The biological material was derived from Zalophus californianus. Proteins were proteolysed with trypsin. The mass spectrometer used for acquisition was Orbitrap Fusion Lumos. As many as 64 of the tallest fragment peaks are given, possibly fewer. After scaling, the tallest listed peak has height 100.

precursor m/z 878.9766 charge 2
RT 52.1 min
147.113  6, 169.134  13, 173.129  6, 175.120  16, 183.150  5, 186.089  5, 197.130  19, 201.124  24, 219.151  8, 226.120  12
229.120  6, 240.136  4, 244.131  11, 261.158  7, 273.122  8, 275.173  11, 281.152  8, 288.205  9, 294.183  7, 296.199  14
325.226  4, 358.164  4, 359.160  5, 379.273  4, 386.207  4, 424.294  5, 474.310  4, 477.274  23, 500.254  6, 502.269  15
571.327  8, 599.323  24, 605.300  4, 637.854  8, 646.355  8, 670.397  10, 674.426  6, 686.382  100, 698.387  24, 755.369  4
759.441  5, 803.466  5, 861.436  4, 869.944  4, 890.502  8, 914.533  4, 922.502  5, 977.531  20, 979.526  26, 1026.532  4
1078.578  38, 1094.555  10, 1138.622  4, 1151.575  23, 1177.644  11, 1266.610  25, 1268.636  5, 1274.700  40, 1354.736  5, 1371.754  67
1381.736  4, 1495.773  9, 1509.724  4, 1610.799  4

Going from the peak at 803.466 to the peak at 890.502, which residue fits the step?
The difference is 87.036, which corresponds to serine (S), residue mass 87.032.

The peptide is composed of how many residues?
Number of residues: 17.

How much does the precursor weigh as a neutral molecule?
1755.939 Da, from (m/z − 1.00728) × 2.

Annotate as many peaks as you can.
{"y1 +R": 175.120, "y2 +L": 288.205, "y4 +SV": 474.310, "y6 +TV": 674.426, "y7 +E": 803.466, "y8 +S": 890.502, "y9 +S": 977.531, "y10 +T": 1078.578, "y11 +V": 1177.644, "y12 +P": 1274.700, "y12²⁺": 637.854, "y13 +P": 1371.754, "y13²⁺": 686.382, "b2 +LS": 201.124, "b4 +GQ": 386.207, "y13-NH3": 1354.736, "b3-H2O": 240.136, "a2": 173.129, "int PV-CO": 169.134, "int GQ": 186.089, "int PV": 197.130, "int QP": 226.120, "int SGQ": 273.122, "int PPV": 294.183}

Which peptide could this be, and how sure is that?
1) LSGQPPVTSSETVSVLR: 0.99

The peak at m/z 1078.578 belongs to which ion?
What appears at m/z 1078.578 is y10, namely the last 10 residues (TSSETVSVLR), charge 1+.

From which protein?
Thy-1 membrane glycoprotein (THY1, A0A6J2BSW6), residues 108 to 124.